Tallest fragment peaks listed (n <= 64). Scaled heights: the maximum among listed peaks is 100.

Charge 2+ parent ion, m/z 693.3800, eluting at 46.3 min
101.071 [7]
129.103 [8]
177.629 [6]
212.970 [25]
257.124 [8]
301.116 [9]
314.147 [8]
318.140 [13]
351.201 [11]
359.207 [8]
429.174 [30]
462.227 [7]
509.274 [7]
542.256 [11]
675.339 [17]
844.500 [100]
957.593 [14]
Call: DGQQIPLFKPSR
Chance of being right: 0.90
PTMs: none | Monoisotopic mass: 1384.7463 Da | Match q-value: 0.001 | Observed mass: 1384.745 Da | Residues the ladder does not order: D1-Q3, P6-K9, P10-R12
Assigned peaks: 101.071 is imm(Q) | 257.124 is int. QQ | 301.116 is b(3) | 314.147 is int. GQQ | 359.207 is y(3) | 429.174 is b(4) | 542.256 is b(5) | 844.500 is y(7) | 957.593 is y(8)

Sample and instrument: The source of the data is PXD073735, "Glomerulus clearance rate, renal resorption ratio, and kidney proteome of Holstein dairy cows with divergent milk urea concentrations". The analysed material came from Bos taurus. The sample was digested using trypsin. MS used: Q Exactive HF.